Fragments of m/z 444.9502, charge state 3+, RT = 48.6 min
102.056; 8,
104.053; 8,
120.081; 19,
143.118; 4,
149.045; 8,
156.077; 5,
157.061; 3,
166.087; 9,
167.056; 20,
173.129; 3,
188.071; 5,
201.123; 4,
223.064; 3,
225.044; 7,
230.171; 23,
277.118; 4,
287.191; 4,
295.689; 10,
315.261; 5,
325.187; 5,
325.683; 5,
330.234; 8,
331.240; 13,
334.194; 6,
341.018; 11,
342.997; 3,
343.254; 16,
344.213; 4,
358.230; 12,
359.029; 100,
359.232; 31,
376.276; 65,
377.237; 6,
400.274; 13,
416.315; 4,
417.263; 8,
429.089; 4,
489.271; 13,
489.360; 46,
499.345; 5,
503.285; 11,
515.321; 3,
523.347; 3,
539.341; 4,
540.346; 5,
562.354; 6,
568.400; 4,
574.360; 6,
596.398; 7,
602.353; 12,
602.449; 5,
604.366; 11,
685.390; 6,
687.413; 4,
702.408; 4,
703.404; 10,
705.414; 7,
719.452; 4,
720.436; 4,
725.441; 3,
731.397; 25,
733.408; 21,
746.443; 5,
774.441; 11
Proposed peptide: [+229.1629]-LC[+57.0215]LDLLK[+229.1629]
Conf.: 65%
Other possibilities: [+229.1629]-IC[+57.0215]LDILK[+229.1629] [20%]; [+229.1629]-LMQELLK[+229.1629] [10%]
Neutral mass: 1331.829 Da
Peak assignments (best match):
376.276 y1
489.360 y2
602.449 y3
343.254 b1
503.285 b2
731.397 b4
315.261 a1
703.404 a4
230.171 tag ion

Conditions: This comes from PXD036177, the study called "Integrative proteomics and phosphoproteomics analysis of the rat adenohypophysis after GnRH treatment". Derived from Rattus norvegicus. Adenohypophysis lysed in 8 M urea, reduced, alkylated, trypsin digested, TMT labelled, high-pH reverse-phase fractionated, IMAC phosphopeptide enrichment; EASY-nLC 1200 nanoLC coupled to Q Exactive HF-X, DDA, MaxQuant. Recorded for this sample: material: adenohypophysis; multiplexed conditions: negative control and GnRH (gonadorelin) treated. Protein digestion was performed with trypsin. Fragmentation used: HCD.